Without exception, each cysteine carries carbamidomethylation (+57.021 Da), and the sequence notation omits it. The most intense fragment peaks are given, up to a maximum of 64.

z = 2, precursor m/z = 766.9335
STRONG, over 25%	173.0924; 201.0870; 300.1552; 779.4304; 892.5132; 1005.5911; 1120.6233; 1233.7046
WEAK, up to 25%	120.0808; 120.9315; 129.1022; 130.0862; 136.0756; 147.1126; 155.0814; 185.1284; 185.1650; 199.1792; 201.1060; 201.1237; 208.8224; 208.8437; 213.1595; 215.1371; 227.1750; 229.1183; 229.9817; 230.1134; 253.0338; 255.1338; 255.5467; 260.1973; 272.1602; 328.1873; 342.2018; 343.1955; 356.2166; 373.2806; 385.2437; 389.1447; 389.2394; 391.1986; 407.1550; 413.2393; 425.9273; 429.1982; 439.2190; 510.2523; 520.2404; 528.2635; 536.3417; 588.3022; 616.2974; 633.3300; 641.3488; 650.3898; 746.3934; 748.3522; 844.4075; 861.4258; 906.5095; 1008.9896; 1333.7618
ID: AEVLDILENYLLK (firm, 99%)
Modifications: none; Chemical formula: C71H117N15O22; Calculated mass: 1531.8498 Da; Share of listed intensity explained: 87%; Bond coverage: 11 of 12; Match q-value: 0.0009; Protein: 14-3-3 domain-containing protein (NEMVEDRAFT_v1g165473, A7S252); Organism: Nematostella vectensis; Measured neutral mass: 1531.852 Da; Termini: one end was not made by the enzyme; Stretches of unproven order: A1-E2
Assigned peaks: 129.1022 = y1-H2O, 130.0862 = y1-NH3, 136.0756 = immonium Y, 147.1126 = y1, 173.0924 = a2, 185.1650 = int VL-CO, 199.1792 = int IL-CO, 201.0870 = b2, 201.1237 = int EV-CO, 213.1595 = int VL, 227.1750 = int IL, 229.1183 = int EV, 260.1973 = y2, 272.1602 = a3, 300.1552 = b3, 328.1873 = int VLD, 342.2018 = int EVL, 356.2166 = int ILE, 373.2806 = y3, 385.2437 = a4, 389.1447 = int ENY-H2O, 391.1986 = int NYL, 407.1550 = int ENY, 413.2393 = b4, 510.2523 = b5-H2O, 520.2404 = int LENY, 528.2635 = b5, 536.3417 = y4, 641.3488 = b6, 650.3898 = y5, 779.4304 = y6, 892.5132 = y7, 1005.5911 = y8, 1120.6233 = y9, 1233.7046 = y10

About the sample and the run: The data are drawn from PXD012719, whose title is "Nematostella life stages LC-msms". Organism(s): Nematostella vectensis. Enzyme used for proteolysis: trypsin. The instrument in this experiment was Q Exactive. The peak lists were processed by MaxQuant, which moves fragments of known charge to their 1+ m/z.